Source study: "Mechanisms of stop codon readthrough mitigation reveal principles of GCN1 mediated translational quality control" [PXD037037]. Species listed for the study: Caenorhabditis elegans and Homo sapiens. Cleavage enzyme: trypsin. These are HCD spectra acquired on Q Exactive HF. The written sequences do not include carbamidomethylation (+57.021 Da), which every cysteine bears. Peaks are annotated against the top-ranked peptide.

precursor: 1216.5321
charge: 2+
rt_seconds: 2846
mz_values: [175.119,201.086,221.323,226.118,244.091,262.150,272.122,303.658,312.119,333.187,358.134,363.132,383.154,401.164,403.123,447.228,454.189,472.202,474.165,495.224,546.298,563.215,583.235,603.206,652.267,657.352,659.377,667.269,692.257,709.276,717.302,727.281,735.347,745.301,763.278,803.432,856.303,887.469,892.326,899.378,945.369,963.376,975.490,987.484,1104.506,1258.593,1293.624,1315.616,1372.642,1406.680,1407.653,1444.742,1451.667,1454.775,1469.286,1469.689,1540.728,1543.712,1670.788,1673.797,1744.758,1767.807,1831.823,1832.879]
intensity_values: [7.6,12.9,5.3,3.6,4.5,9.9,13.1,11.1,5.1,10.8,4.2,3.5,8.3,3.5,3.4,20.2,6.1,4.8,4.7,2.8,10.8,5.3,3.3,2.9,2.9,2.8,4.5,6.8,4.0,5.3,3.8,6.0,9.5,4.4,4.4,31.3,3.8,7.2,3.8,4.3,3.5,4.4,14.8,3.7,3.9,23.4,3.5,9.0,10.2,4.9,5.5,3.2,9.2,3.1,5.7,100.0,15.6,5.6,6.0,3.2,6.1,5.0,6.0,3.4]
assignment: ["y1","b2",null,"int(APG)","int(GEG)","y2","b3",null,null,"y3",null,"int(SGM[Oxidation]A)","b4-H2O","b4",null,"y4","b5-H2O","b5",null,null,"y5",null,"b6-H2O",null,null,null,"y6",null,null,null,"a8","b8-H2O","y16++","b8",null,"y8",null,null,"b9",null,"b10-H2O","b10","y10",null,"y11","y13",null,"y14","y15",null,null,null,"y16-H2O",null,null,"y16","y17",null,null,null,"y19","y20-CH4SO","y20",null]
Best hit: EAAEAESGM[Oxidation]APGGPGEGDGSLVNASR
Probability: 0.99
Modifications: oxidation on M9 | Chemical formula: C96H154N30O42S | Mass error: -2.5 ppm | Intensity explained: 75% | Cleavages seen: 21 of 25 | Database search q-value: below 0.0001 | Protein: Isoform 2 of ATP-dependent RNA helicase DHX30 (DHX30, Q7L2E3-2) | Residues: 47-72 | Species: Homo sapiens